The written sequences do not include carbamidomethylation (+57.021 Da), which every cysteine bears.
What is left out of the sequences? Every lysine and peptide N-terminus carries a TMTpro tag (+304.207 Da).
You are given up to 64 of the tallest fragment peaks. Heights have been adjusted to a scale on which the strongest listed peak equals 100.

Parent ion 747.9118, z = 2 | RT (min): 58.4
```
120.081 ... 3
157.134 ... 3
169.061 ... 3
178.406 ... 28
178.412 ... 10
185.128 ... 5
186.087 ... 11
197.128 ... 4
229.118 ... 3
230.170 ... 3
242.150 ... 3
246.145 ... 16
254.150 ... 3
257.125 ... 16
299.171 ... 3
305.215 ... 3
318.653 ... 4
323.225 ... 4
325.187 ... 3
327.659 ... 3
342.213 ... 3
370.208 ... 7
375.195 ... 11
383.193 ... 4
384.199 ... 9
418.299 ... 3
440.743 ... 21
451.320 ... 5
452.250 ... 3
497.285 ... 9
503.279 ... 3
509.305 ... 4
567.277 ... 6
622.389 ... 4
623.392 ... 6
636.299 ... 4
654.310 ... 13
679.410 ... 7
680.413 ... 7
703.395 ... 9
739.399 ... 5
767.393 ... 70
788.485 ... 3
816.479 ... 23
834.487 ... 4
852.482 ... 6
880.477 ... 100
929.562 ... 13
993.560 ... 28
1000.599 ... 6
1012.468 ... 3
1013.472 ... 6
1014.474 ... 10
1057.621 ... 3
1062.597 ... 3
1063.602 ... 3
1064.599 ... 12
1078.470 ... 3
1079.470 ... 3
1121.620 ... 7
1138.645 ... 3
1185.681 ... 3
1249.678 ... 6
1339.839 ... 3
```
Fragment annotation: 157.134 (internal IA-CO), 185.128 (internal IA), 186.087 (internal GQ), 229.118 (y2-NH3), 242.150 (internal QI), 246.145 (y2), 257.125 (internal AGQ), 299.171 (internal GQI), 305.215 (intact tag), 370.208 (internal IAGQ), 452.250 (b1), 503.279 (b2-CH4SO), 567.277 (b2), 636.299 (b3-H2O), 654.310 (b3), 703.395 (b4-CH4SO), 739.399 (parent-NH3++), 767.393 (b4), 816.479 (b5-CH4SO), 852.482 (a5), 880.477 (b5), 929.562 (b6-CH4SO), 993.560 (b6), 1000.599 (b7-CH4SO), 1057.621 (b8-CH4SO), 1064.599 (b7), 1121.620 (b8), 1185.681 (b9-CH4SO), 1249.678 (b9)
Leading candidate: M[+15.9949]DSLLIAGQIN, very high
Chemical formula: C58[13C]7H112N14[15N]2O21S | Monoisotopic mass: 1493.8084 Da | Protein: Eukaryotic translation initiation factor 3 subunit H (EIF3H, O15372) | Protein positions: 314-324 | Taxon: Homo sapiens | Termini: one end was not made by the enzyme

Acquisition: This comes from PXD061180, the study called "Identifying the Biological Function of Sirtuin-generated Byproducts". In terms of species, the sample is from Homo sapiens. Experimental condition: strain: HCT116; material: cell lysate; extract: soluble fraction after 48-58 °C heat gradient; multiplexed treatments: water control, O-acetyl-ADP-ribose, ADP-ribose, nicotinamide, NAD, AMP (1 mM each). Enzymatic digestion was performed using trypsin. Spectra were acquired by HCD fragmentation; the instrument was Orbitrap Fusion Lumos.